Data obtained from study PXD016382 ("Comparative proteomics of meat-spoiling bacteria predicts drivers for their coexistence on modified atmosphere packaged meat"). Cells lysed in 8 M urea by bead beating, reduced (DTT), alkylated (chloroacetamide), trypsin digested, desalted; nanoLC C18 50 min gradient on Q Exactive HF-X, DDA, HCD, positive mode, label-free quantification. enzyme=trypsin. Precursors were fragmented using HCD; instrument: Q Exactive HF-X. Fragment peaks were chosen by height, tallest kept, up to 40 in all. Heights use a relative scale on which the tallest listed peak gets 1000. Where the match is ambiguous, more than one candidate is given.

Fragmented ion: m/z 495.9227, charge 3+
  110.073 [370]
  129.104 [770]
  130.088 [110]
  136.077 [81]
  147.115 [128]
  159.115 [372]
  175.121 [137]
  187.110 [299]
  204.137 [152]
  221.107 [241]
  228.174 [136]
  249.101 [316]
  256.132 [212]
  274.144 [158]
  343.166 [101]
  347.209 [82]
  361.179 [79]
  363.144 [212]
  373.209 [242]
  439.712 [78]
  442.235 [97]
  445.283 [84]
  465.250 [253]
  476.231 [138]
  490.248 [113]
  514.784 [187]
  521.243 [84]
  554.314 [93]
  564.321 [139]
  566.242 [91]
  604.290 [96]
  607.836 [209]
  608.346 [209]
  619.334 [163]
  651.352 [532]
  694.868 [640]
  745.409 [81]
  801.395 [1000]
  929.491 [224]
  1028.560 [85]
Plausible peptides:
1. (pyro)-QHNIQHHYLQGK, very strong
PTMs: cyclisation to pyroglutamate on the N-terminus | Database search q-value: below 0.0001 | Stretches of unproven order: Q1-H2, L9-Q10
Ions assigned: H immonium at 110.073 | y(1)-18 at 129.104 | y(1)-17 at 130.088 | Y immonium at 136.077 | y(1) at 147.115 | y(2)-17 at 187.110 | y(2) at 204.137 | a(2) at 221.107 | b(2) at 249.101 | b(3) at 363.144 | y(6)^2 at 373.209 | b(7)^2 at 439.712 | y(4) at 445.283 | b(4) at 476.231 | p-17^3 at 490.248 | b(8)^2 at 521.243 | b(5) at 604.290 | y(5) at 608.346 | y(10)^2 at 619.334 | y(6) at 745.409
Likely co-fragmented peptide: VSSSVVKPNNEATR (3+, m/z 496.60): y(1) at 175.121 | b(3) at 274.144 | y(3) at 347.209 | b(4) at 361.179 | y(7) at 801.395 | y(8) at 929.491 | y(9) at 1028.560